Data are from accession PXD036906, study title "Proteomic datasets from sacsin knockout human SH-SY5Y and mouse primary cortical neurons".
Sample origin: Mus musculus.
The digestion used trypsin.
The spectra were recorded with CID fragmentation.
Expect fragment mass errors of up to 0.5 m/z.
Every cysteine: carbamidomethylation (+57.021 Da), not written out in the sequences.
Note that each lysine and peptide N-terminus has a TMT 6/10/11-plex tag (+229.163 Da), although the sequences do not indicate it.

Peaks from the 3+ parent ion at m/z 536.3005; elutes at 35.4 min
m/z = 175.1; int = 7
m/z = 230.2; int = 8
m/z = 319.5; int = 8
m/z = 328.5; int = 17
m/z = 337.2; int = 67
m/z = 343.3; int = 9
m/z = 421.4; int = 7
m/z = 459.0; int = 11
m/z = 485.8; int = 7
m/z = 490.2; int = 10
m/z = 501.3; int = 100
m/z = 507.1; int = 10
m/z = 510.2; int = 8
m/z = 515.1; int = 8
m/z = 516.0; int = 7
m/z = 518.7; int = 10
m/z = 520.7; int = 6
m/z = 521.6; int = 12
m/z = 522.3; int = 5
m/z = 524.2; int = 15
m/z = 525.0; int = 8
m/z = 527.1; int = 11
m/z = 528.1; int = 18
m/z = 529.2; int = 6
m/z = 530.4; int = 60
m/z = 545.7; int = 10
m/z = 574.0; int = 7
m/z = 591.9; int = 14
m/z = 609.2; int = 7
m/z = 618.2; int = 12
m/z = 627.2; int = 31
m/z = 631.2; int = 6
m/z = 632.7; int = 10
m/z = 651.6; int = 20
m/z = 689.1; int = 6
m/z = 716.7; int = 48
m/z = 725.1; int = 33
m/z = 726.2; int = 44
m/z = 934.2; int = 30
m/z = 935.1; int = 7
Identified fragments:
| m/z | ion |
|---|---|
| 175.1 | y1 |
| 337.2 | y5++ |
| 632.7 | y10++ |
| 343.3 | b1 |
| 490.2 | b2 |
| 618.2 | b3 |
| 934.2 | b6 |
| 716.7 | b10++ |
| 527.1 | y4-H2O |
| 528.1 | y4-NH3 |
| 530.4 | p-H2O+++ |
| 529.2 | y4-NH3 M+1 |
| 935.1 | b6 M+1 |
Interpretation: LFQSNDQTLRR 0.99
Chemical formula: C66[13C]4H116N21[15N]O21 | Backbone bonds with an ion: 5 of 10 | From protein: Coatomer subunit gamma-2 (Copg2, Q9QXK3) | Protein positions: 76-86 | Protein's organism: Mus musculus | Measured neutral mass: 1605.880 Da | Residues whose order the peaks leave open: S4-D6, Q7-R10